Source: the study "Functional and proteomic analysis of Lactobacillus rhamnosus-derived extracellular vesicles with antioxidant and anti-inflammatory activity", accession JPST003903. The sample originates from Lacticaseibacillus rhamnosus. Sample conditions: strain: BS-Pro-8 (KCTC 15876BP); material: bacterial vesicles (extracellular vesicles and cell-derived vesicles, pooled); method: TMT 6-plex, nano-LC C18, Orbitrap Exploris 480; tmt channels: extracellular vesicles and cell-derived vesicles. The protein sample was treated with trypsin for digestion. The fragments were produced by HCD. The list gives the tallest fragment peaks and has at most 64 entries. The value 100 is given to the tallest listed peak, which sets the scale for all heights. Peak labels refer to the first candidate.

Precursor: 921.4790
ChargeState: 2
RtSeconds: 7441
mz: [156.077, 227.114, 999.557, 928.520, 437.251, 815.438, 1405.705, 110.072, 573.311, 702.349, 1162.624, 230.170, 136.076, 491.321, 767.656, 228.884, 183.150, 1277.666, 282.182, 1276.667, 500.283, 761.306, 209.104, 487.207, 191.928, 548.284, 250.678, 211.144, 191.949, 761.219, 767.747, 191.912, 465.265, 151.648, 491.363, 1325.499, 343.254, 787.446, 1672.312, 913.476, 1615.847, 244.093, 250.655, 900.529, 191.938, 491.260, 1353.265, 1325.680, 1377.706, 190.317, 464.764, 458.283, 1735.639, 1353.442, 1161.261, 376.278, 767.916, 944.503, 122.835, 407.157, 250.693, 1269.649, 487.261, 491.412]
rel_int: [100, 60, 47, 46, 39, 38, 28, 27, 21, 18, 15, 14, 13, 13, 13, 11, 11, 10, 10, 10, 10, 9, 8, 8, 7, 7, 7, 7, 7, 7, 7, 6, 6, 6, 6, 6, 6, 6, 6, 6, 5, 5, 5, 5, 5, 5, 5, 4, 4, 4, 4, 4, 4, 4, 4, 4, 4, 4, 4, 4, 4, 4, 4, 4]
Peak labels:
  156.077 y1
  227.114 y2
  437.251 y4
  1269.649 y11
  343.254 b1
  458.283 b2
  573.311 b3
  702.349 b4
  815.438 b5
  928.520 b6
  999.557 b7
  1162.624 b8
  1276.667 b9
  1405.705 b10
  1615.847 b12
  209.104 y2-H2O
  548.284 y5-H2O
  787.446 a5
  900.529 a6
  1377.706 a10
  183.150 int(PI-CO)
  211.144 int(PI)
  244.093 int(NE)
  282.182 int(PIA)
  407.157 int(YNE)
  110.072 immonium H
  136.076 immonium Y
  230.170 intact tag
  1277.666 b9 isotope
Candidate: (+229.16)-LDDELIAYNEPIAH, probability 0.99
Elemental formula: C80[13C]4H129N18[15N]O27; Theoretical neutral mass: 1840.9410 Da; Bonds covered: 12 of 13; Protein's organism: Lacticaseibacillus rhamnosus; Specificity: one end was not made by the enzyme; Stretches of unproven order: P11-I12